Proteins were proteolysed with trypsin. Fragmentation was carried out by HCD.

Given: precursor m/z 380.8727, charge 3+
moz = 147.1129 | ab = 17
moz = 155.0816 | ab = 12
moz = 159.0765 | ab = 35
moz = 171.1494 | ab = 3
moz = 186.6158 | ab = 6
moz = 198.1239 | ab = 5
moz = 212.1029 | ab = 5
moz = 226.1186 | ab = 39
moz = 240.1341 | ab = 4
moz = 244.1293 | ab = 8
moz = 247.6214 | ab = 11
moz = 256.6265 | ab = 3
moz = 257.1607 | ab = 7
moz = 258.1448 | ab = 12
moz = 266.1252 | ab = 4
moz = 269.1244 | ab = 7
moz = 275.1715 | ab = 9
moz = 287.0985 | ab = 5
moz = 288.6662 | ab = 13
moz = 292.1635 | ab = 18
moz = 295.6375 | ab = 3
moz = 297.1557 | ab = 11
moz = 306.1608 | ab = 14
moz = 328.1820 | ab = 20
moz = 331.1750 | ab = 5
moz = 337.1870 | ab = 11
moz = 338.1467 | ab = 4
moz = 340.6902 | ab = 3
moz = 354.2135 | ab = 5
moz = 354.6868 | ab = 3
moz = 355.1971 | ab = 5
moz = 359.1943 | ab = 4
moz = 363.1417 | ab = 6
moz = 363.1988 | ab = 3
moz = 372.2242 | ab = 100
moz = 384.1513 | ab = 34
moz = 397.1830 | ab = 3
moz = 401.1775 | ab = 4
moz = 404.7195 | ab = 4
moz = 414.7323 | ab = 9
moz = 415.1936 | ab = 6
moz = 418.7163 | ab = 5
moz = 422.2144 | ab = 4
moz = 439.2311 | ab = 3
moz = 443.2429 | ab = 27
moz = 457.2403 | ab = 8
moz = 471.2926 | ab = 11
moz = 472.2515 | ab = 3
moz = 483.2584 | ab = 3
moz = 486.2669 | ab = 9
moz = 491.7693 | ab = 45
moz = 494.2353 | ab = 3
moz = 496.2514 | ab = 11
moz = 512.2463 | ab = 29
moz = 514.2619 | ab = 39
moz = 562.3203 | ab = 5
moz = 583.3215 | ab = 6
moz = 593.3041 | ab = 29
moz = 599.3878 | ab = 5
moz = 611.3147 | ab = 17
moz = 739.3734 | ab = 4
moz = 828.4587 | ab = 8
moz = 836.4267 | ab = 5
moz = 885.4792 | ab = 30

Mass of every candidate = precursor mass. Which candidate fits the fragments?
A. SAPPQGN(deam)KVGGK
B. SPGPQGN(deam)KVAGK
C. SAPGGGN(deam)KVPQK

The answer is SAPGGGN(deam)KVPQK, option C. Matched b and y ions by option: 5 for A, 2 for B and 12 for C.

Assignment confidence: probable, 95%
Marked peaks:
147.1129  y1
155.0816  int(PG)
159.0765  b2
186.6158  y3²⁺
198.1239  int(PQ-CO)
212.1029  int(PGG)
226.1186  int(PQ)
244.1293  int(N(deam)K)
257.1607  y2-H2O
258.1448  y2-NH3
269.1244  int(PGGG)
275.1715  y2
287.0985  int(GGGN(deam))
328.1820  y10³⁺
354.2135  y3-H2O
355.1971  y3-NH3
372.2242  y3
384.1513  int(PGGGN(deam))
414.7323  y8²⁺
443.2429  y9²⁺
471.2926  y4
483.2584  y10-NH3²⁺
491.7693  y10²⁺
512.2463  int(PGGGN(deam)K)
599.3878  y5
828.4587  y8
885.4792  y9